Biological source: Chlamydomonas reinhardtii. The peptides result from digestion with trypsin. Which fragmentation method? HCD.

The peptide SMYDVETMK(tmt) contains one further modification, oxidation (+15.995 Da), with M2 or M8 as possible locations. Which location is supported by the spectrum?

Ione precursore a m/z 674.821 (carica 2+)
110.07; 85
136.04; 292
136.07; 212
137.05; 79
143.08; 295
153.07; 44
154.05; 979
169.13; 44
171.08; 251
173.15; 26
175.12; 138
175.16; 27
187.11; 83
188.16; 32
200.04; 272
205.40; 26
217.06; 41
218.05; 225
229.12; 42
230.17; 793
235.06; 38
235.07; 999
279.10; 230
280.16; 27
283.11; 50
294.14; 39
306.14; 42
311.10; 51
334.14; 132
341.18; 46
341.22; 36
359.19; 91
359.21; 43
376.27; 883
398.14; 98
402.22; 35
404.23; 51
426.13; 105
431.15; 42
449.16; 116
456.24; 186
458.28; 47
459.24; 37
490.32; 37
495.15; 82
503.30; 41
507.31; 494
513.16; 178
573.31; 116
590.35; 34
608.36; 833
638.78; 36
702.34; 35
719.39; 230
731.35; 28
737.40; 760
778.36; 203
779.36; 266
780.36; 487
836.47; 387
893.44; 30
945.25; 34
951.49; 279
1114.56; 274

Fits M2, not M8: b2+ at 235.07, y3+ at 608.36 and y4+ at 737.40. The site is M2, that is, SM(ox)YDVETMK(tmt).

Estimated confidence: very strong
Labelled peaks: 376.27 [y1+] | 507.31 [y2+] | 608.36 [y3+] | 737.40 [y4+] | 836.47 [y5+] | 951.49 [y6+] | 1114.56 [y7+] | 235.07 [b2+] | 398.14 [b3+] | 513.16 [b4+] | 590.35 [y3-H2O+] | 719.39 [y4-H2O+] | 171.08 [b2-CH4SO+] | 217.06 [b2-H2O+] | 334.14 [b3-CH4SO+] | 449.16 [b4-CH4SO+] | 495.15 [b4-H2O+] | 229.12 [VE internal] | 279.10 [YD internal] | 283.11 [M(ox)Y-CO internal] | 311.10 [M(ox)Y internal] | 426.13 [M(ox)YD internal] | 136.07 [Imm-Y] | 230.17 [whole tag]